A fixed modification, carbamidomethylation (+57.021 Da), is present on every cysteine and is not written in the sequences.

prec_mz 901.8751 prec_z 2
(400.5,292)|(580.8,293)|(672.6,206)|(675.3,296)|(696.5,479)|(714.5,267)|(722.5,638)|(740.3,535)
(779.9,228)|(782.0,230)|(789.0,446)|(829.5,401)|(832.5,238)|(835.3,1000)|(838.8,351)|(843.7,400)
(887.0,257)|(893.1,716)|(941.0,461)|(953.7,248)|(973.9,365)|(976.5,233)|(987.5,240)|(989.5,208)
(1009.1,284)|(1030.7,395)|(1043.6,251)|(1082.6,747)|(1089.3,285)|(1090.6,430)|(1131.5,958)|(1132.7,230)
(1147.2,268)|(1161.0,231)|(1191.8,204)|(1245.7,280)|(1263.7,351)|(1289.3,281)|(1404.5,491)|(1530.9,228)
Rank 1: LISEAEADSNTSADGS[Phospho]R, fair, 80%; LISEAEADSNTS[Phospho]ADGSR, speculative, 15%
The fragments leave the site open.
Neutral mass: 1801.736 Da
Peak labels (first sequence):
- 580.8: y11^2
- 675.3: y7-98
- 696.5: y14-98^2 or b7-18
- 714.5: b7
- 779.9: y15-18^2
- 789.0: y15^2 or y8-98
- 829.5: b8
- 887.0: y8
- 893.1: p-18^2
- 973.9: y9
- 1089.3: y10
- 1131.5: b11
- 1132.7: b11 isotope
- 1289.3: y12
- 1404.5: b14

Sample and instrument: The study asks which phosphorylation events depend on the kinase TAR1 in Chlamydomonas reinhardtii under photoautotrophic nitrogen-deficient conditions with air containing 5% CO2. Wild type, the tar1-1 mutant and a third line (C1, probably a complemented line) were sampled at 0, 0.5 and 6 h, with four replicates each, for phosphoproteomics. Proteins were cut into peptides with trypsin. Instrument of acquisition: LTQ Orbitrap. MS2 resolution: low (0.5 m/z tolerance).